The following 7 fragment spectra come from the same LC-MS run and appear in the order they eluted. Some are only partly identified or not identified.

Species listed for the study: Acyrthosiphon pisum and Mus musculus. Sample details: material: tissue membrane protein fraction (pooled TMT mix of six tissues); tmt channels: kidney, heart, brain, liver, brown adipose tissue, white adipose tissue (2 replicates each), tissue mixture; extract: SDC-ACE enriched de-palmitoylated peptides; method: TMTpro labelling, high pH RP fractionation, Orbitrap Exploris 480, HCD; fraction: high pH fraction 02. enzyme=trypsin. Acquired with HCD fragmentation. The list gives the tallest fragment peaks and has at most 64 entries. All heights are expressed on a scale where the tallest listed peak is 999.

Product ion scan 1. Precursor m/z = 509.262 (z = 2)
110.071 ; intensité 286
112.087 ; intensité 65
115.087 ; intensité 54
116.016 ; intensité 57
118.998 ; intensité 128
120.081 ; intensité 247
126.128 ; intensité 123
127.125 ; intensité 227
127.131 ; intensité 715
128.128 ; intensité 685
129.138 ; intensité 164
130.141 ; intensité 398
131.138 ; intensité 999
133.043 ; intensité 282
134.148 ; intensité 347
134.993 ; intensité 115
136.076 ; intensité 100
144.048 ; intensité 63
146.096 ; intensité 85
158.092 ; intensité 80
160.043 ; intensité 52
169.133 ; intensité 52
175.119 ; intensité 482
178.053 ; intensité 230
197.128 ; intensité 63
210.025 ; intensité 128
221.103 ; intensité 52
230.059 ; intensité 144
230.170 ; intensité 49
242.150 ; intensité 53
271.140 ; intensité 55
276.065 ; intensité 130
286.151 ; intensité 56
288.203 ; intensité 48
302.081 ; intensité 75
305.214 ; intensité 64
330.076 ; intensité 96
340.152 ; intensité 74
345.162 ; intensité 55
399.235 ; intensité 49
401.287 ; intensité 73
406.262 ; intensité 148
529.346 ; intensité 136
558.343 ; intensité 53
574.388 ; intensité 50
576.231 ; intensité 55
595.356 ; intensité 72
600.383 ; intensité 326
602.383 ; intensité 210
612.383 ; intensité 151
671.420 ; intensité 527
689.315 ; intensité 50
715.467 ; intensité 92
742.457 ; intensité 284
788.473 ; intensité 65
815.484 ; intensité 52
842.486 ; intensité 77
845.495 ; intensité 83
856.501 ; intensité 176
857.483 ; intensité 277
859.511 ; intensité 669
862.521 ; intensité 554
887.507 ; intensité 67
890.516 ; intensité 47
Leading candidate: C[Carbamidomethyl]N[Deamidated]AAAQLIR - very high, 99%
Molecular formula: C41H72N14O14S | Bond coverage: 8 of 8
Fragment matches:
110.071 ; intensité 286 unassigned
112.087 ; intensité 65 immonium R-17
115.087 ; intensité 54 unassigned
116.016 ; intensité 57 unassigned
118.998 ; intensité 128 unassigned
120.081 ; intensité 247 unassigned
126.128 ; intensité 123 unassigned
127.125 ; intensité 227 unassigned
127.131 ; intensité 715 unassigned
128.128 ; intensité 685 unassigned
129.138 ; intensité 164 unassigned
130.141 ; intensité 398 unassigned
131.138 ; intensité 999 unassigned
133.043 ; intensité 282 a1
134.148 ; intensité 347 unassigned
134.993 ; intensité 115 unassigned
136.076 ; intensité 100 unassigned
144.048 ; intensité 63 unassigned
146.096 ; intensité 85 unassigned
158.092 ; intensité 80 y1-17
160.043 ; intensité 52 unassigned
169.133 ; intensité 52 unassigned
175.119 ; intensité 482 y1
178.053 ; intensité 230 unassigned
197.128 ; intensité 63 unassigned
210.025 ; intensité 128 unassigned
221.103 ; intensité 52 unassigned
230.059 ; intensité 144 unassigned
230.170 ; intensité 49 unassigned
242.150 ; intensité 53 unassigned
271.140 ; intensité 55 int. AAQ
276.065 ; intensité 130 b2
286.151 ; intensité 56 unassigned
288.203 ; intensité 48 y2
302.081 ; intensité 75 unassigned
305.214 ; intensité 64 unassigned
330.076 ; intensité 96 b3-17
340.152 ; intensité 74 unassigned
345.162 ; intensité 55 unassigned
399.235 ; intensité 49 unassigned
401.287 ; intensité 73 y3
406.262 ; intensité 148 unassigned
529.346 ; intensité 136 y4
558.343 ; intensité 53 unassigned
574.388 ; intensité 50 unassigned
576.231 ; intensité 55 unassigned
595.356 ; intensité 72 unassigned
600.383 ; intensité 326 y5
602.383 ; intensité 210 unassigned
612.383 ; intensité 151 unassigned
671.420 ; intensité 527 y6
689.315 ; intensité 50 unassigned
715.467 ; intensité 92 unassigned
742.457 ; intensité 284 y7
788.473 ; intensité 65 unassigned
815.484 ; intensité 52 unassigned
842.486 ; intensité 77 unassigned
845.495 ; intensité 83 unassigned
856.501 ; intensité 176 unassigned
857.483 ; intensité 277 y8
859.511 ; intensité 669 unassigned
862.521 ; intensité 554 unassigned
887.507 ; intensité 67 unassigned
890.516 ; intensité 47 unassigned

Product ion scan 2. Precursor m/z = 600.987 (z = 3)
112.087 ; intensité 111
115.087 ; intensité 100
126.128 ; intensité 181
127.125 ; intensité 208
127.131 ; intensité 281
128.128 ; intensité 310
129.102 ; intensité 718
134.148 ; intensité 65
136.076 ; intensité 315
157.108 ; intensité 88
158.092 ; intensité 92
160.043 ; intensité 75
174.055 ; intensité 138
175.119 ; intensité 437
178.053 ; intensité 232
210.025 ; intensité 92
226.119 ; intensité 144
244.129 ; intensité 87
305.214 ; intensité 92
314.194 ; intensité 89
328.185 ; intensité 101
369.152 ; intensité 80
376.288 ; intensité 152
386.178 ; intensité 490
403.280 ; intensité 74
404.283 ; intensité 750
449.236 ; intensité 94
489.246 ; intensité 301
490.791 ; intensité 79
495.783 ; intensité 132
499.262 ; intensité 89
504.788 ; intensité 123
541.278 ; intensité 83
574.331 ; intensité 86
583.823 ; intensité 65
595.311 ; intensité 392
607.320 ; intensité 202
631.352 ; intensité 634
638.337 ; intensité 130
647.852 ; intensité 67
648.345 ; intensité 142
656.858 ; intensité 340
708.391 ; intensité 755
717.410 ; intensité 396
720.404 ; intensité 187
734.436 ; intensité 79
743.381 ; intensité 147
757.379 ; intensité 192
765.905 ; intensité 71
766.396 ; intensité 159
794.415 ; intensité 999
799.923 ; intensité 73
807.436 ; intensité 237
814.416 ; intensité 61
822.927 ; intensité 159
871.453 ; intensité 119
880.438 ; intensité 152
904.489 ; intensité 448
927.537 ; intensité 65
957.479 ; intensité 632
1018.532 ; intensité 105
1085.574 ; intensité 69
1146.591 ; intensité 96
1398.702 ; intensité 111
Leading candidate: RNDLRQNPSITW[Dioxidation]IR - high, 90%
Molecular formula: C76H125N27O24 | Bond coverage: 13 of 13
Fragment matches:
112.087 ; intensité 111 immonium R-17
115.087 ; intensité 100 unassigned
126.128 ; intensité 181 unassigned
127.125 ; intensité 208 unassigned
127.131 ; intensité 281 unassigned
128.128 ; intensité 310 unassigned
129.102 ; intensité 718 unassigned
134.148 ; intensité 65 unassigned
136.076 ; intensité 315 unassigned
157.108 ; intensité 88 y1-18
158.092 ; intensité 92 y1-17
160.043 ; intensité 75 unassigned
174.055 ; intensité 138 unassigned
175.119 ; intensité 437 y1
178.053 ; intensité 232 unassigned
210.025 ; intensité 92 unassigned
226.119 ; intensité 144 unassigned
244.129 ; intensité 87 unassigned
305.214 ; intensité 92 unassigned
314.194 ; intensité 89 unassigned
328.185 ; intensité 101 b5^2
369.152 ; intensité 80 b3-17
376.288 ; intensité 152 unassigned
386.178 ; intensité 490 b3
403.280 ; intensité 74 unassigned
404.283 ; intensité 750 unassigned
449.236 ; intensité 94 b7^2
489.246 ; intensité 301 y3-17
490.791 ; intensité 79 unassigned
495.783 ; intensité 132 unassigned
499.262 ; intensité 89 b4
504.788 ; intensité 123 unassigned
541.278 ; intensité 83 b9^2
574.331 ; intensité 86 unassigned
583.823 ; intensité 65 unassigned
595.311 ; intensité 392 parent-17^3
607.320 ; intensité 202 y4
631.352 ; intensité 634 unassigned
638.337 ; intensité 130 b5-17
647.852 ; intensité 67 unassigned
648.345 ; intensité 142 b11^2
656.858 ; intensité 340 unassigned
708.391 ; intensité 755 y11^2
717.410 ; intensité 396 unassigned
720.404 ; intensité 187 y5
734.436 ; intensité 79 unassigned
743.381 ; intensité 147 unassigned
757.379 ; intensité 192 b12^2
765.905 ; intensité 71 y12^2
766.396 ; intensité 159 b6-17
794.415 ; intensité 999 unassigned
799.923 ; intensité 73 unassigned
807.436 ; intensité 237 y6
814.416 ; intensité 61 y13-17^2
822.927 ; intensité 159 y13^2
871.453 ; intensité 119 unassigned
880.438 ; intensité 152 b7-17
904.489 ; intensité 448 y7
927.537 ; intensité 65 unassigned
957.479 ; intensité 632 unassigned
1018.532 ; intensité 105 y8
1085.574 ; intensité 69 unassigned
1146.591 ; intensité 96 y9
1398.702 ; intensité 111 unassigned

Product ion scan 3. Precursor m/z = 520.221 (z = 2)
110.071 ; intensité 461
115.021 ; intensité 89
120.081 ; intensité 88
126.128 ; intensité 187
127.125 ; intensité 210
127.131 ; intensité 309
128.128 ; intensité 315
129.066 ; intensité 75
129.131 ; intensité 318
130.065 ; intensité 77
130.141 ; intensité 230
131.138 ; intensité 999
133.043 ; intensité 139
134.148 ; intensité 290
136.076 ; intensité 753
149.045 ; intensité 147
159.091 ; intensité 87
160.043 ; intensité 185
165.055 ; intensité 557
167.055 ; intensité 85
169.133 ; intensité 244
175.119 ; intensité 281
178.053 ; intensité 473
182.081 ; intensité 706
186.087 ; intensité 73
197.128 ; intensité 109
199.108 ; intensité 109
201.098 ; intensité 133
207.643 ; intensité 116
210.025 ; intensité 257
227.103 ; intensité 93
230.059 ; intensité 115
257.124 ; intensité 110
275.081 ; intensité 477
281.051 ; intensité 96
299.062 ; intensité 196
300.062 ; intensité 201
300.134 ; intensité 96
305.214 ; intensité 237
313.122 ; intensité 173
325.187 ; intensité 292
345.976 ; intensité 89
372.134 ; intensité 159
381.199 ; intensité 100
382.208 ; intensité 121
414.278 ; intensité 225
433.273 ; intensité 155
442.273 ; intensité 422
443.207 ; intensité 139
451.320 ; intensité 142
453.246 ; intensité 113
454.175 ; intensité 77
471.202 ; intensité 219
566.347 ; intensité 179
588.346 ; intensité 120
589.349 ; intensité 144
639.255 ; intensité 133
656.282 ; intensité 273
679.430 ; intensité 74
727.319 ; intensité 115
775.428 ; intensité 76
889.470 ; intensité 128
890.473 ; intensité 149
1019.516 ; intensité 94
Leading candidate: C[Carbamidomethyl]NPVQGAMY - very high, 99%
Molecular formula: C43H66N12O14S2 | Bond coverage: 6 of 8 | Peptide ends: one end was not made by the enzyme
Fragment matches:
110.071 ; intensité 461 unassigned
115.021 ; intensité 89 unassigned
120.081 ; intensité 88 unassigned
126.128 ; intensité 187 unassigned
127.125 ; intensité 210 unassigned
127.131 ; intensité 309 unassigned
128.128 ; intensité 315 unassigned
129.066 ; intensité 75 unassigned
129.131 ; intensité 318 unassigned
130.065 ; intensité 77 unassigned
130.141 ; intensité 230 unassigned
131.138 ; intensité 999 unassigned
133.043 ; intensité 139 a1
134.148 ; intensité 290 unassigned
136.076 ; intensité 753 immonium Y
149.045 ; intensité 147 unassigned
159.091 ; intensité 87 unassigned
160.043 ; intensité 185 unassigned
165.055 ; intensité 557 unassigned
167.055 ; intensité 85 unassigned
169.133 ; intensité 244 unassigned
175.119 ; intensité 281 unassigned
178.053 ; intensité 473 unassigned
182.081 ; intensité 706 y1
186.087 ; intensité 73 unassigned
197.128 ; intensité 109 unassigned
199.108 ; intensité 109 unassigned
201.098 ; intensité 133 unassigned
207.643 ; intensité 116 unassigned
210.025 ; intensité 257 unassigned
227.103 ; intensité 93 unassigned
230.059 ; intensité 115 unassigned
257.124 ; intensité 110 int. QGA
275.081 ; intensité 477 b2
281.051 ; intensité 96 unassigned
299.062 ; intensité 196 unassigned
300.062 ; intensité 201 unassigned
300.134 ; intensité 96 unassigned
305.214 ; intensité 237 unassigned
313.122 ; intensité 173 y2
325.187 ; intensité 292 int. PVQ
345.976 ; intensité 89 unassigned
372.134 ; intensité 159 b3
381.199 ; intensité 100 unassigned
382.208 ; intensité 121 int. PVQG
414.278 ; intensité 225 unassigned
433.273 ; intensité 155 unassigned
442.273 ; intensité 422 unassigned
443.207 ; intensité 139 a4
451.320 ; intensité 142 unassigned
453.246 ; intensité 113 int. PVQGA
454.175 ; intensité 77 b4-17
471.202 ; intensité 219 b4
566.347 ; intensité 179 unassigned
588.346 ; intensité 120 unassigned
589.349 ; intensité 144 unassigned
639.255 ; intensité 133 b6-17
656.282 ; intensité 273 b6
679.430 ; intensité 74 unassigned
727.319 ; intensité 115 b7
775.428 ; intensité 76 unassigned
889.470 ; intensité 128 unassigned
890.473 ; intensité 149 unassigned
1019.516 ; intensité 94 unassigned

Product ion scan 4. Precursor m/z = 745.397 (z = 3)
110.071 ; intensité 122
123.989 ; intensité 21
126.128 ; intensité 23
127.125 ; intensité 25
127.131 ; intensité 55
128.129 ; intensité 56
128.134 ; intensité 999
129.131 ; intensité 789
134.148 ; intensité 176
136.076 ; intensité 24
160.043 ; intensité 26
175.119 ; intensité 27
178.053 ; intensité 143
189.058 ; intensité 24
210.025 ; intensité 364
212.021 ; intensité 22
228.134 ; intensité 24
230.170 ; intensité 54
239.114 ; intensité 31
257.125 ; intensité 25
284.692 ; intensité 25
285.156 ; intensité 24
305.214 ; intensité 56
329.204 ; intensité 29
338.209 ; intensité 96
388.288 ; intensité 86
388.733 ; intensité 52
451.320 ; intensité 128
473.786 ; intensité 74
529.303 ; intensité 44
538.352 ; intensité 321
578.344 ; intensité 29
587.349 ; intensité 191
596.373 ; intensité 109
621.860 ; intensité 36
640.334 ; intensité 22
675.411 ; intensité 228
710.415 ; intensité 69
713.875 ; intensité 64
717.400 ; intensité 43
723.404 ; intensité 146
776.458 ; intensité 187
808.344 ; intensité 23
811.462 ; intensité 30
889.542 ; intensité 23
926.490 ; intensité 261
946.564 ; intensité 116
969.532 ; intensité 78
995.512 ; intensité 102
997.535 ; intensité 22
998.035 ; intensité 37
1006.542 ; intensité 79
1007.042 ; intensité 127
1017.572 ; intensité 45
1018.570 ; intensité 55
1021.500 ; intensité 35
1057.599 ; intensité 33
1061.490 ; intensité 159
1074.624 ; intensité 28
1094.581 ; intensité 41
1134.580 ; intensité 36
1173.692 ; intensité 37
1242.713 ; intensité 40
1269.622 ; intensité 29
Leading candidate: unidentified

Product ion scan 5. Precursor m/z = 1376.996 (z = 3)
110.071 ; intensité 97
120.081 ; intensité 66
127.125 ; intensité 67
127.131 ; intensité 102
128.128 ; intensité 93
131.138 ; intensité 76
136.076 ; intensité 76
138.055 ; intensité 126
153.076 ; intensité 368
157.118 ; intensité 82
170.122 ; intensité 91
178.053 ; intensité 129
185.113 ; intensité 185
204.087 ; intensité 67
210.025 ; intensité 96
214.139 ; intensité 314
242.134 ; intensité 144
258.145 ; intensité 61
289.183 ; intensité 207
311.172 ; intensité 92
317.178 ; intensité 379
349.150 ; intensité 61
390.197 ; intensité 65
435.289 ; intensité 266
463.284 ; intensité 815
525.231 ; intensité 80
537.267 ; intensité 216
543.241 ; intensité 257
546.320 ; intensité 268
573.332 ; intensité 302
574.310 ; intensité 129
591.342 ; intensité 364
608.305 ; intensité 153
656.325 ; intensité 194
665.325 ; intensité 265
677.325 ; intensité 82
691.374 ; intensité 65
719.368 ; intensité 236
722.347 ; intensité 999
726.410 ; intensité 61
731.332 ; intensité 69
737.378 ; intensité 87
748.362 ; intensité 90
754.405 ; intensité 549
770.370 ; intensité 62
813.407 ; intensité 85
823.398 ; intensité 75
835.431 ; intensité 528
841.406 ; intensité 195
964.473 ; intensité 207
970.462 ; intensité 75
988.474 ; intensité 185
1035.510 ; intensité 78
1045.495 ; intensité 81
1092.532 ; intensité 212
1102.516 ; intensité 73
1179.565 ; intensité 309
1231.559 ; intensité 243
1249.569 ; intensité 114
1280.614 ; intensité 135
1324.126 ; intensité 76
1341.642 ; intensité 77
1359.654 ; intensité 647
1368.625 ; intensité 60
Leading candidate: SGAGEPRVSFNLGSTGQQIC[Carbamidomethyl]RM[Oxidation]ENLSPVSSGLENEQFK with an M+2 precursor - low, 50%; or SGAGEPRVSFNLGSTGQQIC[Carbamidomethyl]RMENLSP[Oxidation]VSSGLENEQFK with an M+2 precursor - very low, 5%; or none of these - low, 45%
Localization is not certain.
Fragment matches (best match):
110.071 ; intensité 97 unassigned
120.081 ; intensité 66 immonium F
127.125 ; intensité 67 unassigned
127.131 ; intensité 102 unassigned
128.128 ; intensité 93 unassigned
131.138 ; intensité 76 unassigned
136.076 ; intensité 76 unassigned
138.055 ; intensité 126 unassigned
153.076 ; intensité 368 unassigned
157.118 ; intensité 82 unassigned
170.122 ; intensité 91 unassigned
178.053 ; intensité 129 unassigned
185.113 ; intensité 185 unassigned
204.087 ; intensité 67 unassigned
210.025 ; intensité 96 unassigned
214.139 ; intensité 314 unassigned
242.134 ; intensité 144 unassigned
258.145 ; intensité 61 int. LGS
289.183 ; intensité 207 unassigned
311.172 ; intensité 92 unassigned
317.178 ; intensité 379 unassigned
349.150 ; intensité 61 int. SFN
390.197 ; intensité 65 unassigned
435.289 ; intensité 266 unassigned
463.284 ; intensité 815 unassigned
525.231 ; intensité 80 unassigned
537.267 ; intensité 216 unassigned
543.241 ; intensité 257 b11-17^2
546.320 ; intensité 268 unassigned
573.332 ; intensité 302 unassigned
574.310 ; intensité 129 unassigned
591.342 ; intensité 364 unassigned
608.305 ; intensité 153 b12^2
656.325 ; intensité 194 unassigned
665.325 ; intensité 265 y5
677.325 ; intensité 82 unassigned
691.374 ; intensité 65 unassigned
719.368 ; intensité 236 unassigned
722.347 ; intensité 999 b15-17^2
726.410 ; intensité 61 unassigned
731.332 ; intensité 69 unassigned
737.378 ; intensité 87 unassigned
748.362 ; intensité 90 unassigned
754.405 ; intensité 549 unassigned
770.370 ; intensité 62 unassigned
813.407 ; intensité 85 unassigned
823.398 ; intensité 75 b17^2
835.431 ; intensité 528 unassigned
841.406 ; intensité 195 b9
964.473 ; intensité 207 y8
970.462 ; intensité 75 b10-18
988.474 ; intensité 185 b10
1035.510 ; intensité 78 unassigned
1045.495 ; intensité 81 unassigned
1092.532 ; intensité 212 unassigned
1102.516 ; intensité 73 b11
1179.565 ; intensité 309 unassigned
1231.559 ; intensité 243 b23-17^2
1249.569 ; intensité 114 unassigned
1280.614 ; intensité 135 unassigned
1324.126 ; intensité 76 unassigned
1341.642 ; intensité 77 b14-18
1359.654 ; intensité 647 b14
1368.625 ; intensité 60 unassigned

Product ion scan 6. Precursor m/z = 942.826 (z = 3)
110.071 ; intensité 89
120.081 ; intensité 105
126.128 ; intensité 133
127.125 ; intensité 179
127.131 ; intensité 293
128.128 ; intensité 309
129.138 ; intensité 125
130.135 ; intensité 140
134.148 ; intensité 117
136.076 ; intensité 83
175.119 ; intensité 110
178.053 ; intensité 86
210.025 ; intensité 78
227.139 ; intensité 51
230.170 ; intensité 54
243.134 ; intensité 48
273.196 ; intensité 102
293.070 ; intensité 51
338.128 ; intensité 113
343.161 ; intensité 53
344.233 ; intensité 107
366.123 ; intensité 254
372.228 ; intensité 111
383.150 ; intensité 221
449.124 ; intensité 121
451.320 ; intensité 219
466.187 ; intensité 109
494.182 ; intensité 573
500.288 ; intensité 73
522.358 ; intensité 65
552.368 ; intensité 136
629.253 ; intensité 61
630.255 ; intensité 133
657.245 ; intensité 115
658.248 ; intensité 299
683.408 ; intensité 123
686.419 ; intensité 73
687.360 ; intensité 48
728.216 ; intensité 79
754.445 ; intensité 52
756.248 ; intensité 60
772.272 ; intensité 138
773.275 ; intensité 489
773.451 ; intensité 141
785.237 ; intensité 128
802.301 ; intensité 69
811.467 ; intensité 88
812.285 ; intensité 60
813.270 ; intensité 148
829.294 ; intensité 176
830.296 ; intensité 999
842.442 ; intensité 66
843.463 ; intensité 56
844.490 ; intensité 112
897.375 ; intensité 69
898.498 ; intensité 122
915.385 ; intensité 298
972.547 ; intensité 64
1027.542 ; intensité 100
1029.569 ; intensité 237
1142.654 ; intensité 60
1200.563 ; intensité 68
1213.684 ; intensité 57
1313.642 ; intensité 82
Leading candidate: NPEW[Dioxidation]GLRDTVLLEELGQASGLVLER - very low, 35%; or none of these - moderate, 65%
Fragment matches:
110.071 ; intensité 89 unassigned
120.081 ; intensité 105 unassigned
126.128 ; intensité 133 unassigned
127.125 ; intensité 179 unassigned
127.131 ; intensité 293 unassigned
128.128 ; intensité 309 unassigned
129.138 ; intensité 125 unassigned
130.135 ; intensité 140 unassigned
134.148 ; intensité 117 unassigned
136.076 ; intensité 83 unassigned
175.119 ; intensité 110 y1
178.053 ; intensité 86 unassigned
210.025 ; intensité 78 unassigned
227.139 ; intensité 51 unassigned
230.170 ; intensité 54 unassigned
243.134 ; intensité 48 unassigned
273.196 ; intensité 102 unassigned
293.070 ; intensité 51 unassigned
338.128 ; intensité 113 unassigned
343.161 ; intensité 53 unassigned
344.233 ; intensité 107 unassigned
366.123 ; intensité 254 unassigned
372.228 ; intensité 111 unassigned
383.150 ; intensité 221 unassigned
449.124 ; intensité 121 unassigned
451.320 ; intensité 219 unassigned
466.187 ; intensité 109 unassigned
494.182 ; intensité 573 unassigned
500.288 ; intensité 73 unassigned
522.358 ; intensité 65 unassigned
552.368 ; intensité 136 unassigned
629.253 ; intensité 61 unassigned
630.255 ; intensité 133 unassigned
657.245 ; intensité 115 unassigned
658.248 ; intensité 299 unassigned
683.408 ; intensité 123 unassigned
686.419 ; intensité 73 y6
687.360 ; intensité 48 unassigned
728.216 ; intensité 79 unassigned
754.445 ; intensité 52 unassigned
756.248 ; intensité 60 unassigned
772.272 ; intensité 138 unassigned
773.275 ; intensité 489 unassigned
773.451 ; intensité 141 y7
785.237 ; intensité 128 unassigned
802.301 ; intensité 69 unassigned
811.467 ; intensité 88 unassigned
812.285 ; intensité 60 unassigned
813.270 ; intensité 148 unassigned
829.294 ; intensité 176 unassigned
830.296 ; intensité 999 unassigned
842.442 ; intensité 66 unassigned
843.463 ; intensité 56 unassigned
844.490 ; intensité 112 y8
897.375 ; intensité 69 unassigned
898.498 ; intensité 122 unassigned
915.385 ; intensité 298 unassigned
972.547 ; intensité 64 y9
1027.542 ; intensité 100 unassigned
1029.569 ; intensité 237 y10
1142.654 ; intensité 60 y11
1200.563 ; intensité 68 b10
1213.684 ; intensité 57 unassigned
1313.642 ; intensité 82 b11

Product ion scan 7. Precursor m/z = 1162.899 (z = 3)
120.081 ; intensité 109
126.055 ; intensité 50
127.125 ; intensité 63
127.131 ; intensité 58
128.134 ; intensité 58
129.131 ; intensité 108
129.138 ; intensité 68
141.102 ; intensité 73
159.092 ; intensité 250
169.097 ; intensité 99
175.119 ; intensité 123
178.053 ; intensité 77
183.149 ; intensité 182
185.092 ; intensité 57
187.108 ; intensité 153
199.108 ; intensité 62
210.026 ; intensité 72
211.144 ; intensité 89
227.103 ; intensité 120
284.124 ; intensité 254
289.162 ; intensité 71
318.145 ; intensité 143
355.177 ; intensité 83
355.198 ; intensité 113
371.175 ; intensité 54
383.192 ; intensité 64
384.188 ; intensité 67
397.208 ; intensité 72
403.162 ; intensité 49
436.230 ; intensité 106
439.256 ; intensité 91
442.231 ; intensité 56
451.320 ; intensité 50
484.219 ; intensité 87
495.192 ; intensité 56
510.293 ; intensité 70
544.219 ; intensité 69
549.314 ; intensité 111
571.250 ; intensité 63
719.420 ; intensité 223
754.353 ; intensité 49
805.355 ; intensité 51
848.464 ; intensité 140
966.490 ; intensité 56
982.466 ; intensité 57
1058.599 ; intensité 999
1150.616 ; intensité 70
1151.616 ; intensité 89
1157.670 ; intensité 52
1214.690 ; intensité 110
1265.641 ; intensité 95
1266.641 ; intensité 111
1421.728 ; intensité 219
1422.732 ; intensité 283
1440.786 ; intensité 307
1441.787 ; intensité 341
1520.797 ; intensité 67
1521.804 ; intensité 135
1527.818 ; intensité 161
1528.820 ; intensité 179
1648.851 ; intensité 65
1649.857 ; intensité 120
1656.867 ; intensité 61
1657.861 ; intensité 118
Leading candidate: FC[Carbamidomethyl]VPARQC[Carbamidomethyl]PIM[Oxidation]DPAWEAPEGVPIDAIIFGGR with an M+1 precursor - low, 60%; or FC[Carbamidomethyl]VPARQC[Carbamidomethyl]PIMDPAWEAP[Oxidation]EGVPIDAIIFGGR with an M+1 precursor - very low, 5%; or FC[Carbamidomethyl]VP[Oxidation]ARQC[Carbamidomethyl]PIMDPAWEAPEGVPIDAIIFGGR with an M+1 precursor - very low, 5%; or FC[Carbamidomethyl]VPARQC[Carbamidomethyl]P[Oxidation]IMDPAWEAPEGVPIDAIIFGGR with an M+1 precursor - very low, 5%; or none of these - very low, 25%
Localization is not certain.
Fragment matches (best match):
120.081 ; intensité 109 immonium F
126.055 ; intensité 50 unassigned
127.125 ; intensité 63 unassigned
127.131 ; intensité 58 unassigned
128.134 ; intensité 58 unassigned
129.131 ; intensité 108 unassigned
129.138 ; intensité 68 unassigned
141.102 ; intensité 73 unassigned
159.092 ; intensité 250 immonium W
169.097 ; intensité 99 unassigned
175.119 ; intensité 123 y1
178.053 ; intensité 77 unassigned
183.149 ; intensité 182 unassigned
185.092 ; intensité 57 unassigned
187.108 ; intensité 153 unassigned
199.108 ; intensité 62 unassigned
210.026 ; intensité 72 unassigned
211.144 ; intensité 89 unassigned
227.103 ; intensité 120 unassigned
284.124 ; intensité 254 int. DPA
289.162 ; intensité 71 y3
318.145 ; intensité 143 unassigned
355.177 ; intensité 83 int. PAW
355.198 ; intensité 113 unassigned
371.175 ; intensité 54 int. C[Carbamidomethyl]PI
383.192 ; intensité 64 int. PEGV
384.188 ; intensité 67 unassigned
397.208 ; intensité 72 int. PIDA
403.162 ; intensité 49 unassigned
436.230 ; intensité 106 y4
439.256 ; intensité 91 unassigned
442.231 ; intensité 56 unassigned
451.320 ; intensité 50 unassigned
484.219 ; intensité 87 int. PAWE
495.192 ; intensité 56 unassigned
510.293 ; intensité 70 int. PIDAI
544.219 ; intensité 69 unassigned
549.314 ; intensité 111 y5
571.250 ; intensité 63 unassigned
719.420 ; intensité 223 unassigned
754.353 ; intensité 49 unassigned
805.355 ; intensité 51 unassigned
848.464 ; intensité 140 y8
966.490 ; intensité 56 unassigned
982.466 ; intensité 57 unassigned
1058.599 ; intensité 999 y10
1150.616 ; intensité 70 unassigned
1151.616 ; intensité 89 unassigned
1157.670 ; intensité 52 y11
1214.690 ; intensité 110 y12
1265.641 ; intensité 95 unassigned
1266.641 ; intensité 111 unassigned
1421.728 ; intensité 219 unassigned
1422.732 ; intensité 283 unassigned
1440.786 ; intensité 307 y14
1441.787 ; intensité 341 y14 iso1
1520.797 ; intensité 67 unassigned
1521.804 ; intensité 135 unassigned
1527.818 ; intensité 161 unassigned
1528.820 ; intensité 179 unassigned
1648.851 ; intensité 65 unassigned
1649.857 ; intensité 120 unassigned
1656.867 ; intensité 61 unassigned
1657.861 ; intensité 118 unassigned